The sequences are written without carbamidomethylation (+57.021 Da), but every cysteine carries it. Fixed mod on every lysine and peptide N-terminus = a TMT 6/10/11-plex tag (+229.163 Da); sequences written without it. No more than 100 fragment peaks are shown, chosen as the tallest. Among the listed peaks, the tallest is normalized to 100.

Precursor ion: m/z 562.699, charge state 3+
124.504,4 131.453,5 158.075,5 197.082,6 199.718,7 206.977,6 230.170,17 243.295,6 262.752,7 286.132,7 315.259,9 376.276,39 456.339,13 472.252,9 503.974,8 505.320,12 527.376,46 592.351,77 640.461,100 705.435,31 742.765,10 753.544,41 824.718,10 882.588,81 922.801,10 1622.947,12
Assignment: LIALLEVLSQ(+0.98)K
Match probability: 99%
Bonds covered: 9 of 10
Neutral mass: 1685.075 Da
Residues whose order the peaks leave open: L1-I2
Ion assignments: intact tag = 230.170, a1 = 315.259, y1 = 376.276, b2 = 456.339, y2 = 505.320, b3 = 527.376, y3 = 592.351, b4 = 640.461, y4 = 705.435, b5 = 753.544, b6 = 882.588

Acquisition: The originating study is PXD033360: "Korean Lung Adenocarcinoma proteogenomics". The origin of the sample is Homo sapiens. Recorded for this sample: material: lung tissue; clinical group: never-smoker lung adenocarcinoma without EGFR or ALK alteration; extract: tryptic peptides, high-pH reversed-phase fraction, global proteome; fraction: 8. Proteins were digested with trypsin. Instrument = Q Exactive; fragmentation = HCD.